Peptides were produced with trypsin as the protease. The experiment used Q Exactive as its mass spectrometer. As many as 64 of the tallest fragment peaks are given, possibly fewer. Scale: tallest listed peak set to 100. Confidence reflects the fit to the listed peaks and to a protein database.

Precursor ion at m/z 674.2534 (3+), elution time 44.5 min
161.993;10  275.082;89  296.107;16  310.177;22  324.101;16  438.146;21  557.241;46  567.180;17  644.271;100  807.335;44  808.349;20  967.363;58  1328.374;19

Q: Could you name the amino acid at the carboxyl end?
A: The residue is lysine (K).

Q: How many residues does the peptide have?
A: Residues: 16.

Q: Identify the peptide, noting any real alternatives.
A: NC(cam)YESTNANC(cam)YSSC(cam)YK
Certainty: confident, 99%

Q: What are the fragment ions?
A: b2 (275.082) | C(cam)Y-CO internal (296.107) | y2 (310.177) | C(cam)Y internal (324.101) | b3 (438.146) | y4 (557.241) | b4 (567.180) | y5 (644.271) | y6 (807.335) | y7 (967.363)

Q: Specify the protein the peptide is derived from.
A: Uncharacterized protein (THAPSDRAFT_268958, B8C3T7, Thalassiosira pseudonana), residues 171 to 186.